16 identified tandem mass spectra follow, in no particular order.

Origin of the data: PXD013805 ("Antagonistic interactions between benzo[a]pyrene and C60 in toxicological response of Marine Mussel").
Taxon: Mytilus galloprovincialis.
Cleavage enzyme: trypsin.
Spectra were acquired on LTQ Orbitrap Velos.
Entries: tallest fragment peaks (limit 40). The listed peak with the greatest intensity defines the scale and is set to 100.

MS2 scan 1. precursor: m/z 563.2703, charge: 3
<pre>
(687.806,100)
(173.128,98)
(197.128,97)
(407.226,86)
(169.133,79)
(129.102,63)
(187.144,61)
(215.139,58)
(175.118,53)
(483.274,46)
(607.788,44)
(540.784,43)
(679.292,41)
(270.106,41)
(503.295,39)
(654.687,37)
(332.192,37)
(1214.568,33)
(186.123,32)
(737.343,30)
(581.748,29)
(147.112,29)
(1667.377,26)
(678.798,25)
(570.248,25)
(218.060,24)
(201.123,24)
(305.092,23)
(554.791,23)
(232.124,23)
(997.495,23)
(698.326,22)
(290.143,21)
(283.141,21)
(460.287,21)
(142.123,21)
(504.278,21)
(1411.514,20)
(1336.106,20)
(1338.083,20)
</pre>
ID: ITVC(cam)GSNEETHKGQK
Estimated probability: 0.90
Measured neutral mass: 1686.789 Da
Annotation:
ion	m/z
y1	147.112
y3	332.192
y4	460.287
y11	1214.568
y11(2+)	607.788
y12(2+)	687.806
y13(2+)	737.343
b2	215.139
y1-H2O	129.102
y12-H2O(2+)	678.798
y12-NH3(2+)	679.292
b2-H2O	197.128
b13-H2O(2+)	698.326
a2	187.144
internal C(cam)GS	305.092

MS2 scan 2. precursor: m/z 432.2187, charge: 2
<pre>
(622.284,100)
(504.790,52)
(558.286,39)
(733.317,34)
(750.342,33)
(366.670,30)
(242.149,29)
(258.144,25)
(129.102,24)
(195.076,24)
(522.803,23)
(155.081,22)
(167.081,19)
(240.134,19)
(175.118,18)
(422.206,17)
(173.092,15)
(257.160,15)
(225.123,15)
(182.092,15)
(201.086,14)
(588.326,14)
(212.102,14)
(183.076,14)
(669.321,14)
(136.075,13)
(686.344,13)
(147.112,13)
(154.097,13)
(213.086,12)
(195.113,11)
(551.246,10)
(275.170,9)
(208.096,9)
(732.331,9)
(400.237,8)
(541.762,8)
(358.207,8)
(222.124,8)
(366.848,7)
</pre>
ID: IQAEM(ox)QK
Estimated probability: 0.99
Measured neutral mass: 862.423 Da
Annotation:
ion	m/z
y1	147.112
y2	275.170
y3	422.206
y4	551.246
y5	622.284
y6	750.342
b2	242.149
y1-H2O	129.102
y2-H2O	257.160
y2-NH3	258.144
y3-CH4SO	358.207
y5-CH4SO	558.286
y6-CH4SO	686.344
y6-H2O	732.331
y6-NH3	733.317
y6-H2O(2+)	366.670
b2-NH3	225.123
internal AE-CO	173.092
internal AE-H2O	183.076
internal AE	201.086

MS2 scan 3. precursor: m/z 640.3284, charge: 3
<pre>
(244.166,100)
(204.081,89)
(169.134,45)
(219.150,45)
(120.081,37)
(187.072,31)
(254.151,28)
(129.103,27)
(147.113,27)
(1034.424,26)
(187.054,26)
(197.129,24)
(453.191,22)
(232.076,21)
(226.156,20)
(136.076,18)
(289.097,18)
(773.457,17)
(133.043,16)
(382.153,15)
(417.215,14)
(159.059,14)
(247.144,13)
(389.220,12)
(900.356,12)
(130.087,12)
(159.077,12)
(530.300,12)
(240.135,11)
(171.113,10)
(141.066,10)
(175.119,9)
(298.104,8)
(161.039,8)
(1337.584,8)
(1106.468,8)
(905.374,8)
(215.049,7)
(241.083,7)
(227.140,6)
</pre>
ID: C(cam)AGEEGIAEKTPVGYIPK
Estimated probability: 0.90
Measured neutral mass: 1917.963 Da
Annotation:
ion	m/z
y1	147.113
y2	244.166
y7	773.457
b2	232.076
b3	289.097
y1-H2O	129.103
y1-NH3	130.087
y2-H2O	226.156
y2-NH3	227.140
a1	133.043
a2	204.081
internal PVG	254.151
internal PVGY	417.215
internal PVGYI	530.300
immonium Y	136.076

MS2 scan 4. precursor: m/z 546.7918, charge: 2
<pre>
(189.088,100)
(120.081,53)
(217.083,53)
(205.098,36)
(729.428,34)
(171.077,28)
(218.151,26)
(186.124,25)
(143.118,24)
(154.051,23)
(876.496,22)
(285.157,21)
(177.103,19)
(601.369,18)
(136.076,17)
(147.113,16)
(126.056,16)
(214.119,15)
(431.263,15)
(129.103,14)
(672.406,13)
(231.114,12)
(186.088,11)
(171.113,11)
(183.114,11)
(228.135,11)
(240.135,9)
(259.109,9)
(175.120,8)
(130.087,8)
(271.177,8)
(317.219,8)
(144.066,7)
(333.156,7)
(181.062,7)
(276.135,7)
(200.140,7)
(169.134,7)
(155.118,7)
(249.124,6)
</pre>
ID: SEFGAGINVAK
Estimated probability: 0.99
Measured neutral mass: 1091.569 Da
Annotation:
ion	m/z
y1	147.113
y2	218.151
y3	317.219
y4	431.263
y6	601.369
y7	672.406
y8	729.428
y9	876.496
b2	217.083
y1-H2O	129.103
y1-NH3	130.087
y2-H2O	200.140
a2	189.088
internal GI-CO	143.118
internal GI	171.113
internal FG-CO	177.103
internal GAG	186.088
internal NV-CO	186.124
internal FG	205.098
internal NV	214.119
internal IN	228.135
internal FGA	276.135
internal GIN	285.157
internal FGAG	333.156
immonium F	120.081

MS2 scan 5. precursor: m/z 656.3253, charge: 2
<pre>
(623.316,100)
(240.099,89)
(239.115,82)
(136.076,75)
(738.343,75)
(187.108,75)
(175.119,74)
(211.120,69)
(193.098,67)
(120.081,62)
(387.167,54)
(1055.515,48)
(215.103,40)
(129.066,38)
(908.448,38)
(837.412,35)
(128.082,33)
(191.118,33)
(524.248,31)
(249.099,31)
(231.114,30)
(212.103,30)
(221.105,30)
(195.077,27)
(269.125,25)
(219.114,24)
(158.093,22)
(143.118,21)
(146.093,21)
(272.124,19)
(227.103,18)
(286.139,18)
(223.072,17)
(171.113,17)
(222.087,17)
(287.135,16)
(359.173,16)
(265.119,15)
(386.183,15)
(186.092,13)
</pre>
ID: QQFAVDVGYER
Estimated probability: 0.99
Measured neutral mass: 1310.636 Da
Annotation:
ion	m/z
y1	175.119
y4	524.248
y5	623.316
y6	738.343
y7	837.412
y8	908.448
y9	1055.515
y1-NH3	158.093
y2-NH3	287.135
b2-H2O	239.115
b2-NH3	240.099
b3-H2O	386.183
b3-NH3	387.167
internal AV-CO	143.118
internal AV	171.113
internal VD-CO	187.108
internal FA-CO	191.118
internal VD	215.103
internal FA	219.114
internal DVG	272.124
internal AVD	286.139
immonium F	120.081
immonium Y	136.076

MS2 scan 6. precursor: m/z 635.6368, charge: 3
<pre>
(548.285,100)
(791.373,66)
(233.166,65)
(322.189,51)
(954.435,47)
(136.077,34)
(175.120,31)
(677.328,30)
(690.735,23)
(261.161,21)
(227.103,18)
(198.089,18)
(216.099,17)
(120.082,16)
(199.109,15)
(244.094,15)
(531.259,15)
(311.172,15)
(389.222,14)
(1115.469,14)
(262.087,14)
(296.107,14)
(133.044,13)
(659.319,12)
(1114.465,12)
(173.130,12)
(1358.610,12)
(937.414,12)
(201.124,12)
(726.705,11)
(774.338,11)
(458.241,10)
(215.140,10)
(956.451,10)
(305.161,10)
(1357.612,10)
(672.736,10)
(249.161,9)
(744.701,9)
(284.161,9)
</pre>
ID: FIQSLTTC(cam)YNEPEFR
Estimated probability: 0.99
Measured neutral mass: 1903.889 Da
Annotation:
ion	m/z
y1	175.120
y2	322.189
y4	548.285
y5	677.328
y6	791.373
y7	954.435
y8	1114.465
b2	261.161
b3	389.222
b11	1357.612
y2-NH3	305.161
y4-NH3	531.259
y5-H2O	659.319
y6-NH3	774.338
y7-NH3	937.414
b4-H2O	458.241
a2	233.166
internal SL-CO	173.130
internal QS-H2O	198.089
internal EP-CO	199.109
internal SL	201.124
internal LT	215.140
internal QS	216.099
internal EP	227.103
internal NE	244.094
internal TC(cam)	262.087
immonium F	120.082
immonium C(cam)	133.044
immonium Y	136.077
y8 iso1	1115.469
b11 iso1	1358.610

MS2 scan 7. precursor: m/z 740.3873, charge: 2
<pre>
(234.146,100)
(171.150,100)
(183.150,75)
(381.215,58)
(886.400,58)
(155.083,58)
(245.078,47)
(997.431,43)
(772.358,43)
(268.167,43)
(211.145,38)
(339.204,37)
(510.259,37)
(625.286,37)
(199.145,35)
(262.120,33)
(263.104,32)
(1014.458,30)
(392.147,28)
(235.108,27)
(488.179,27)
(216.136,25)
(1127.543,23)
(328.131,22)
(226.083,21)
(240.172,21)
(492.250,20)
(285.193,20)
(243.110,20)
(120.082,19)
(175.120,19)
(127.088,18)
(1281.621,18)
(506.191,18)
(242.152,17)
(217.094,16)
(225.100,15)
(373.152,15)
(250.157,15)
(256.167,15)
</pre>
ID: VVGPLQNFDEFSK
Estimated probability: 0.99
Measured neutral mass: 1478.760 Da
Annotation:
ion	m/z
y2	234.146
y3	381.215
y4	510.259
y5	625.286
y6	772.358
y7	886.400
y8	1014.458
y9	1127.543
y11	1281.621
b2	199.145
b3	256.167
y2-H2O	216.136
y4-H2O	492.250
y8-NH3	997.431
a2	171.150
internal GP-CO	127.088
internal GP	155.083
internal PL-CO	183.150
internal PL	211.145
internal FS	235.108
internal LQ	242.152
internal QN	243.110
internal DE	245.078
internal NF	262.120
internal FD	263.104
internal GPL	268.167
internal PLQ	339.204
internal FDE	392.147
internal NFDE	506.191
immonium F	120.082

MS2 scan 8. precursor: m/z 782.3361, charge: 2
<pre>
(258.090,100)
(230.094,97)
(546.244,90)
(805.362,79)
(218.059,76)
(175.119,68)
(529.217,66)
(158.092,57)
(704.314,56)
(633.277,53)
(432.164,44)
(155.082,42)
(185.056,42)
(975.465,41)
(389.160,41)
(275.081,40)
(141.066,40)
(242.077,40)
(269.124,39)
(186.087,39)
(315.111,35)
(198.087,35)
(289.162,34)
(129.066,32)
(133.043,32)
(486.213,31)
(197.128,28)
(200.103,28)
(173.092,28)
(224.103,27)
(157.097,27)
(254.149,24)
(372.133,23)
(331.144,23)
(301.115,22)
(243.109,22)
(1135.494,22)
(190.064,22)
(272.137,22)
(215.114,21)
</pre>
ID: AGANDC(cam)GLTASPC(cam)GGR
Estimated probability: 0.99
Measured neutral mass: 1562.658 Da
Annotation:
ion	m/z
y1	175.119
y3	289.162
y5	546.244
y6	633.277
y7	704.314
y8	805.362
y10	975.465
y11	1135.494
b2	129.066
b3	200.103
y1-NH3	158.092
y2-NH3	215.114
y3-NH3	272.137
y4-NH3	432.164
y5-NH3	529.217
internal TA-H2O	155.082
internal TA	173.092
internal AN	186.087
internal C(cam)G-CO	190.064
internal C(cam)G	218.059
internal PC(cam)-CO	230.094
internal GAN	243.109
internal PC(cam)	258.090
internal C(cam)GG	275.081
internal AND	301.115
internal PC(cam)G	315.111
internal C(cam)GL	331.144
internal PC(cam)GG	372.133
immonium C(cam)	133.043

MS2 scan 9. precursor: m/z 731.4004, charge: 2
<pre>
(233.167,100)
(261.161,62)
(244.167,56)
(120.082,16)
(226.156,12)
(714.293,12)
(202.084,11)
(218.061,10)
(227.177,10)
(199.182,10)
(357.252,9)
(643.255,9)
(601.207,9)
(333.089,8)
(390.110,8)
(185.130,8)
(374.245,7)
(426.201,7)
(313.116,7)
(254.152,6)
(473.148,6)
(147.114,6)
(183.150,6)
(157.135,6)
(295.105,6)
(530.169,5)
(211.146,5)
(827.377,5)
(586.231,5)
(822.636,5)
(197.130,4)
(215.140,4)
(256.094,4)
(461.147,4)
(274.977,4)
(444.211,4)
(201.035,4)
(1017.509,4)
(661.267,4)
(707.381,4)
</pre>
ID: FLLAGC(cam)GDGTIIPK
Estimated probability: 0.90
Measured neutral mass: 1460.786 Da
Annotation:
ion	m/z
y1	147.114
y2	244.167
y3	357.252
y10	1017.509
b2	261.161
b3	374.245
y2-H2O	226.156
a2	233.167
internal LA-CO	157.135
internal IP-CO	183.150
internal LA	185.130
internal TI-H2O	197.130
internal LL-CO	199.182
internal IP	211.146
internal TI	215.140
internal GC(cam)	218.061
internal LL	227.177
internal C(cam)GD	333.089
internal GC(cam)GD	390.110
immonium F	120.082

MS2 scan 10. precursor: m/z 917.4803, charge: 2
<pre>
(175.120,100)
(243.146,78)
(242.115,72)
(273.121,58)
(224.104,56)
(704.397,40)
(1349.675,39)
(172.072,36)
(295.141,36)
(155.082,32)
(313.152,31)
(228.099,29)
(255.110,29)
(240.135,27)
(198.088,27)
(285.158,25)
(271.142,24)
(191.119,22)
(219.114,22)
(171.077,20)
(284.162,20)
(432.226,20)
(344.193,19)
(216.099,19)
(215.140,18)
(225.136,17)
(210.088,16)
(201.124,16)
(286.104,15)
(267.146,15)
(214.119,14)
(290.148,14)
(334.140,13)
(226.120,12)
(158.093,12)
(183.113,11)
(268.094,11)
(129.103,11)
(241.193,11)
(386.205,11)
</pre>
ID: GGGVLTPGSAFADTSLIDR
Estimated probability: 0.90
Measured neutral mass: 1832.946 Da
Annotation:
ion	m/z
y1	175.120
y2	290.148
y6	704.397
y13	1349.675
b3	172.072
b4	271.142
y1-NH3	158.093
y2-NH3	273.121
y3-NH3	386.205
a4	243.146
internal GSA-H2O	198.088
internal GGV	214.119
internal GSA	216.099
internal PGS-H2O	224.104
internal PGS	242.115
internal PGSA	313.152
internal FAD	334.140

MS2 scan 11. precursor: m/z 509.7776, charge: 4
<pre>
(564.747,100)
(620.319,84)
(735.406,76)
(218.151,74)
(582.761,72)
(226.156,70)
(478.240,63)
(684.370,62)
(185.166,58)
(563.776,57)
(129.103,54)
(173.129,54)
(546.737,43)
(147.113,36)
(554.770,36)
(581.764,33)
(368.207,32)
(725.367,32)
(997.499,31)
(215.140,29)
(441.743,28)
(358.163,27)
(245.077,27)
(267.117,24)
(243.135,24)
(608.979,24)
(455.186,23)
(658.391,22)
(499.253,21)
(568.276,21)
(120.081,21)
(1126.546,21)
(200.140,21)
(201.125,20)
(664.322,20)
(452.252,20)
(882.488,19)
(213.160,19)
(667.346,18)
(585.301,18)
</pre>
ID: VLKDNNLIEDFPKYEAK
Estimated probability: 0.99
Measured neutral mass: 2035.081 Da
Annotation:
ion	m/z
y1	147.113
y2	218.151
y6	735.406
y6(2+)	368.207
y7(2+)	441.743
y8	997.499
y8(2+)	499.253
y9	1126.546
y9(2+)	563.776
y10(2+)	620.319
b2	213.160
b6	684.370
y1-H2O	129.103
y2-H2O	200.140
y2-NH3	201.125
y9-H2O(2+)	554.770
y12-NH3(2+)	725.367
b6-NH3	667.346
a2	185.166
internal IE-CO	215.140
internal PK	226.156
internal IE	243.135
internal ED	245.077
internal IED	358.163
immonium F	120.081

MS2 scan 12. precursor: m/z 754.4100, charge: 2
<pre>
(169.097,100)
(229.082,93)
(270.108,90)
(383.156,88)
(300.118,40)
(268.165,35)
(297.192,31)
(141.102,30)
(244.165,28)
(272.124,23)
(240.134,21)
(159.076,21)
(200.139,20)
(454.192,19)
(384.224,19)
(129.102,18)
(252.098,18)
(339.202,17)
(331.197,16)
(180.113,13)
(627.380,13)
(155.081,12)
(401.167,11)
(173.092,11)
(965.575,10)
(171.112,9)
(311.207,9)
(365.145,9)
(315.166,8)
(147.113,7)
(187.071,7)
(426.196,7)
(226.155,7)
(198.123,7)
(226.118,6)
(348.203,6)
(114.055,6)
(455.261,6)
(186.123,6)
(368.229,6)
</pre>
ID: (ac)-ADATAAPAVAPAKSPK
Estimated probability: 0.99
Measured neutral mass: 1506.805 Da
Annotation:
ion	m/z
y1	147.113
y2	244.165
y3	331.197
y6	627.380
y10	965.575
b1	114.055
b2	229.082
b3	300.118
b4	401.167
y1-H2O	129.102
y2-H2O	226.155
b4-H2O	383.156
b5-H2O	454.192
a3	272.124
internal AAP	240.134
internal PAV	268.165
internal PAK	297.192
internal ATAA	315.166
internal APAV	339.202
internal APAK	368.229
internal PAKS	384.224

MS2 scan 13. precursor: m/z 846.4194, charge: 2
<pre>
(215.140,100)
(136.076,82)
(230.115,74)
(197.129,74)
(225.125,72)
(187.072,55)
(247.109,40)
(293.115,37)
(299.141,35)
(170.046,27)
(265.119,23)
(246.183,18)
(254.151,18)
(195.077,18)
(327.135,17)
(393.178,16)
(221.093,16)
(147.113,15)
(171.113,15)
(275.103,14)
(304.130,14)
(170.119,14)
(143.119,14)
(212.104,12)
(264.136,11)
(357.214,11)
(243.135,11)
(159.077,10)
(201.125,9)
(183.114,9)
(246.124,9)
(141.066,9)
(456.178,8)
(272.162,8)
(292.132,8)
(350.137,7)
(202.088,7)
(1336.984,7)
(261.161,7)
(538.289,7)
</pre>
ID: ELGEYGITQYYEVK
Estimated probability: 0.90
Measured neutral mass: 1690.824 Da
Annotation:
ion	m/z
y1	147.113
y2	246.183
y4	538.289
b2	243.135
y3-H2O	357.214
b2-H2O	225.125
a2	215.140
a3	272.162
internal GEY	350.137
internal TQY	393.178
internal YYE	456.178
immonium Y	136.076

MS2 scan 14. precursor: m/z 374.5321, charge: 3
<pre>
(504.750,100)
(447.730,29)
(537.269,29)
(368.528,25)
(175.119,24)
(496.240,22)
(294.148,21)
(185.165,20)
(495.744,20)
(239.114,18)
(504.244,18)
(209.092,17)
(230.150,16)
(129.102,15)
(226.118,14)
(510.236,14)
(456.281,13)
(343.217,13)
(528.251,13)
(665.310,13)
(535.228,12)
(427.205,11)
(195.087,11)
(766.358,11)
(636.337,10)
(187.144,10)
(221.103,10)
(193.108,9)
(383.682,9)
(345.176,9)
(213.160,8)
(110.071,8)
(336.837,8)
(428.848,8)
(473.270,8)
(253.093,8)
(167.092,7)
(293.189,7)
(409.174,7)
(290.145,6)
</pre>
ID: INKTHTHDR
Estimated probability: 0.99
Measured neutral mass: 1120.574 Da
Annotation:
ion	m/z
y1	175.119
y2	290.145
y3	427.205
y4	528.251
y5	665.310
y6	766.358
y6(2+)	383.682
y7(2+)	447.730
y8(2+)	504.750
y8(3+)	336.837
y4-H2O	510.236
y8-H2O(2+)	495.744
y8-NH3(2+)	496.240
parent-H2O(3+)	368.528
internal TH-H2O	221.103
internal KT	230.150
internal TH	239.114
internal HD	253.093
immonium H	110.071

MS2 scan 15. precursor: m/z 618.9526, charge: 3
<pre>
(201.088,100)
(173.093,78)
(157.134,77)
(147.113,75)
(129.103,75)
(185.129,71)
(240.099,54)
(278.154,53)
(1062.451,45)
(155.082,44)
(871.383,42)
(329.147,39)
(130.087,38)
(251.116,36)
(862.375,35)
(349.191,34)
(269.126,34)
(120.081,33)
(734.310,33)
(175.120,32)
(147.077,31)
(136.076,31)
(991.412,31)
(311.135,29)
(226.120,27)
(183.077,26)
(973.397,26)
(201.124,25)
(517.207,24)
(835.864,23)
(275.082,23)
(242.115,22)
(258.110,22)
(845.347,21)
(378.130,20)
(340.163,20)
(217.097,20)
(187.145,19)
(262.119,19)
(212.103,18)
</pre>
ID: IAEQAERFDDMAEAMK
Estimated probability: 0.90
Measured neutral mass: 1853.836 Da
Annotation:
ion	m/z
y1	147.113
y2	278.154
y3	349.191
y14(2+)	835.864
y15(2+)	871.383
b2	185.129
y1-H2O	129.103
y1-NH3	130.087
y15-H2O(2+)	862.375
a2	157.134
internal AEQ-H2O	311.135
internal AEQ	329.147
internal FDD	378.130
immonium F	120.081

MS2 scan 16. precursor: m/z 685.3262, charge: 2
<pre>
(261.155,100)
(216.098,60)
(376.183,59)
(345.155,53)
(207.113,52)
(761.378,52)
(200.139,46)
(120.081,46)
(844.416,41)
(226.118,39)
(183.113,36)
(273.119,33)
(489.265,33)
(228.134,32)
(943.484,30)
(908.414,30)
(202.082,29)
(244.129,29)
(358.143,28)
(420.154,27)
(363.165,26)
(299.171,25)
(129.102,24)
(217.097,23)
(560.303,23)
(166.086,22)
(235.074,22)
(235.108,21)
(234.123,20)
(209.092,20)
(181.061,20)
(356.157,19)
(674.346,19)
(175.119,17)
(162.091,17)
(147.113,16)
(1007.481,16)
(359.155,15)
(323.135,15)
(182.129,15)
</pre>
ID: FSQVM(ox)SNALDNK
Estimated probability: 0.99
Measured neutral mass: 1368.638 Da
Annotation:
ion	m/z
y1	147.113
y2	261.155
y3	376.183
y4	489.265
y5	560.303
y6	674.346
y7	761.378
y8	908.414
y9	1007.481
b2	235.108
b3	363.165
y1-H2O	129.102
y2-NH3	244.129
y3-NH3	359.155
y8-CH4SO	844.416
y9-CH4SO	943.484
b2-H2O	217.097
b3-H2O	345.155
a2	207.113
internal QV-CO	200.139
internal SN	202.082
internal SQ	216.098
internal QV	228.134
internal M(ox)S	235.074
internal SNA	273.119
internal NAL	299.171
internal M(ox)SNA	420.154
immonium F	120.081